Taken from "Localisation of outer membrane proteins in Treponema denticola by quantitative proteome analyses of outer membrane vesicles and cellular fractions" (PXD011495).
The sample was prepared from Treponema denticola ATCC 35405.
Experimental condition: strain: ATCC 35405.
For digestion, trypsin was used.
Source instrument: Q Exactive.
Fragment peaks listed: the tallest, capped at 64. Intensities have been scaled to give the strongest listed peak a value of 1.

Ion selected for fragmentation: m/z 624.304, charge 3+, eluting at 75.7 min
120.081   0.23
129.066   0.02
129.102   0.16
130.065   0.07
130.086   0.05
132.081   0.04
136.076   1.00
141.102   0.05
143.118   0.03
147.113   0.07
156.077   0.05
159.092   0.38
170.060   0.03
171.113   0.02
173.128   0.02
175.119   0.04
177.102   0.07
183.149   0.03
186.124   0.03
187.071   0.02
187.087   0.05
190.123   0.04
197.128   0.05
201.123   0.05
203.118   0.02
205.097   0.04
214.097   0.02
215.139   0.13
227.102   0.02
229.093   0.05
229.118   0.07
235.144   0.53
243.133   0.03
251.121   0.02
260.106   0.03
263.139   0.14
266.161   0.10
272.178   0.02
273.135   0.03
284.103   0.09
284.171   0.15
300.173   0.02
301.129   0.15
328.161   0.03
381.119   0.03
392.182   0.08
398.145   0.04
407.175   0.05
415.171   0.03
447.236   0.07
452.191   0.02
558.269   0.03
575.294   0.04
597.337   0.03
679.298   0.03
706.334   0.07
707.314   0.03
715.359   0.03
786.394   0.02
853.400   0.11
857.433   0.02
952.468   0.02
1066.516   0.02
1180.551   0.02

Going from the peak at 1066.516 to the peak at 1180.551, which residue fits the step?
They sit 114.035 apart, and that matches asparagine (N) (residue mass 114.043).

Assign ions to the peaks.
147.113 [y1 +K]; 284.171 [y2 +H]; 447.236 [y3 +Y]; 575.294 [y4 +Q]; 706.334 [y5 +M]; 853.400 [y6 +F]; 952.468 [y7 +V]; 1066.516 [y8 +N]; 1180.551 [y9 +N]; 263.139 [b2 +YV]; 392.182 [b3 +E]; 129.102 [y1-H2O]; 130.086 [y1-NH3]; 266.161 [y2-H2O]; 558.269 [y4-NH3]; 235.144 [a2]; 201.123 [int VE-CO]; 215.139 [int EI-CO]; 229.093 [int NN]; 229.118 [int VE]; 243.133 [int EI]; 260.106 [int MQ]; 272.178 [int IW-CO]; 273.135 [int WN-CO]; 300.173 [int IW]; 301.129 [int WN]; 328.161 [int NNV]; 407.175 [int FMQ]; 415.171 [int WNN]; 120.081 [immonium F]; 136.076 [immonium Y]; 159.092 [immonium W]

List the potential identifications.
YVEIWNNVFMQYHK (very high, 99%)

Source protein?
Alanine--tRNA ligase (alaS, P61708), residues 203 to 216.

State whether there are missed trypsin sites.
None.

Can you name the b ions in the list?
b2 and b3.